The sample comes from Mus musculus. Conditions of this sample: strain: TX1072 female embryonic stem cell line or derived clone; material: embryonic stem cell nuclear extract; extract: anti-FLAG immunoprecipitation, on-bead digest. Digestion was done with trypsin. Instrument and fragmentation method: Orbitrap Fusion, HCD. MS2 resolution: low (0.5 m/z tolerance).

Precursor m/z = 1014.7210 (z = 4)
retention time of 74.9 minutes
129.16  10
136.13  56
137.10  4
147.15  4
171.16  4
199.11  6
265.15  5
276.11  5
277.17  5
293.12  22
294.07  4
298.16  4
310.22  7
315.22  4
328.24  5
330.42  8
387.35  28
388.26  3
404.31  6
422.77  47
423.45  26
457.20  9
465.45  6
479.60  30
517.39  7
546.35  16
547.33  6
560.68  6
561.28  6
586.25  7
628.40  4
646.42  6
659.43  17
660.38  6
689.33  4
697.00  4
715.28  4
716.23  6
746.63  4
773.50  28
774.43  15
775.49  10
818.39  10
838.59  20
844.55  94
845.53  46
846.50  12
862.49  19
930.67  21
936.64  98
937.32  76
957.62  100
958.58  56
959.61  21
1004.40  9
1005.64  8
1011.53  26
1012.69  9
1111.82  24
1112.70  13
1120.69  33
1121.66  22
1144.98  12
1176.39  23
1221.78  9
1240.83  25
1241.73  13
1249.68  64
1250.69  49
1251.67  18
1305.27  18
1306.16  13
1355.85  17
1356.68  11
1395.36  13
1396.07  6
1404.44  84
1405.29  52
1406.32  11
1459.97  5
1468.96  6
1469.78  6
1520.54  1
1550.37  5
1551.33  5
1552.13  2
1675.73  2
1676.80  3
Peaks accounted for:
147.15	y(1) +K
404.31	y(3) +KE
517.39	y(4) +L
646.42	y(5) +E
775.49	y(6) +E
862.49	y(7) +S
1675.73	y(14)
838.59	y(14)++
1111.82	y(18)++
1176.39	y(19)++ +E
1240.83	y(20)++ +E
1305.27	y(21)++ +E
1355.85	y(22)++ +T
1404.44	y(23)++ +P
936.64	y(23)+++
1468.96	y(24)++ +E
1550.37	y(25)++ +Y
546.35	b(4)
659.43	b(5) +I
330.42	b(5)++
773.50	b(6) +N
844.55	b(7) +A
422.77	b(7)++
957.62	b(8) +I
479.60	b(8)++
1120.69	b(9) +Y
1249.68	b(10) +E
628.40	y(5)-H2O
1395.36	y(23)-H2O++
1221.78	a(10)
129.16	a(1) or y(1)-H2O
387.35	b(6)++ or y(3)-NH3
136.13	imm Y
547.33	b(4) isotope
660.38	b(5) isotope
774.43	b(6) isotope
845.53	b(7) isotope
958.58	b(8) isotope
1121.66	b(9) isotope
1250.69	b(10) isotope
First choice: RFEIINAIYEPTEEECEWKPDEEDEVSEELKEK
Match probability: 0.99
Molecular formula: C177H267N41O66S
Theoretical neutral mass: 4054.8518 Da
Matched intensity: 68%
Bonds covered: 19 of 32
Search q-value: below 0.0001
Protein match: Nucleosome assembly protein 1-like 1 (Nap1l1, P28656)
Observed mass: 4054.855 Da
Order taken from the database: R1-I4, C16-K19, P20-V26, K31-E32